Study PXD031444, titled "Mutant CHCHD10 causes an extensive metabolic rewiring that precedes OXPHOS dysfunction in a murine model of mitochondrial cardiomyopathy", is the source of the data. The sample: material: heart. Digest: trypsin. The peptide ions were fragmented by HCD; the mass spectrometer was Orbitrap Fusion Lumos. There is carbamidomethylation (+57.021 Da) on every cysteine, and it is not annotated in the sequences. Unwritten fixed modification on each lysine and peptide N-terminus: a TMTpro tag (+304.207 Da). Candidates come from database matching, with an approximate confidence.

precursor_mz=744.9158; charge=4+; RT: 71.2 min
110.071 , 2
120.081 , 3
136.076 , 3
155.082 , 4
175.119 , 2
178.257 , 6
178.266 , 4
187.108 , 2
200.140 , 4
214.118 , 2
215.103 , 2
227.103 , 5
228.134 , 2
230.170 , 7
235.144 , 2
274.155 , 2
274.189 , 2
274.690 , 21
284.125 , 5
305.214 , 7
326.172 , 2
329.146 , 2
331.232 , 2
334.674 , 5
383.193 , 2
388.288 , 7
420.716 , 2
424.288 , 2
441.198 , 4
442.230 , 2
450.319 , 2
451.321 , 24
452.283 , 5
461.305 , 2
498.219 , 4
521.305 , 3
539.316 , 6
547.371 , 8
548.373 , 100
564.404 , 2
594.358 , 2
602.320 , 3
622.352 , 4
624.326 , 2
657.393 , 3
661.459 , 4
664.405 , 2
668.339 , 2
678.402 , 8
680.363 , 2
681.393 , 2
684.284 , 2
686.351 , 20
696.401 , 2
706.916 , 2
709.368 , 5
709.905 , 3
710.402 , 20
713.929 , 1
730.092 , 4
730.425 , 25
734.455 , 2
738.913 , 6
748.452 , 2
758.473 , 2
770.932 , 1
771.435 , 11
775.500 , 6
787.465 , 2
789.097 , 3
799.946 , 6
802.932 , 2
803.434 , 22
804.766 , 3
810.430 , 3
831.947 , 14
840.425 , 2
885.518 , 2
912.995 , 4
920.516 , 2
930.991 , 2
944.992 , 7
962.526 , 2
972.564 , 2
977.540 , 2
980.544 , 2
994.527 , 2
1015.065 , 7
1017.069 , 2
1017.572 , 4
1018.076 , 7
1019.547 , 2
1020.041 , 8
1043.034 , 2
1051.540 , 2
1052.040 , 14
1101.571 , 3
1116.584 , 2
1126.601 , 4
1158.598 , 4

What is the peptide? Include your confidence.
1. FSM(+15.99)PGFKGEGPEVDVNLPK: secure, 99%

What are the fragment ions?
y1 = 451.321 | y2 = 548.373 | y2 2+ = 274.690 | y3 = 661.459 | y3 2+ = 331.232 | y4 = 775.500 | b1 = 452.283 | b2 = 539.316 | b3 = 686.351 | b5 = 840.425 | b7 2+ = 710.402 | b8 2+ = 738.913 | b9 2+ = 803.434 | b10 2+ = 831.947 | b12 2+ = 944.992 | b13 2+ = 994.527 | b14 2+ = 1052.040 | b15 2+ = 1101.571 | b16 2+ = 1158.598 | y4-NH3 = 758.473 | y6-NH3 = 972.564 | b2-H2O = 521.305 | b3-CH4SO = 622.352 | b3-H2O = 668.339 | b14-H2O 2+ = 1043.034 | a1 = 424.288 | PG internal = 155.082 | VD-CO internal = 187.108 | NL-CO internal = 200.140 | VN internal = 214.118 | VD internal = 215.103 | PE internal = 227.103 | NL internal = 228.134 | EGP internal = 284.125 | PEV internal = 326.172 | DVN internal = 329.146 | GPEV internal = 383.193 | PEVD internal = 441.198 | DVNL internal = 442.230 | PGFK internal = 734.455 | PGFKGE internal = 920.516 | Imm-F = 120.081 | cleaved tag = 305.214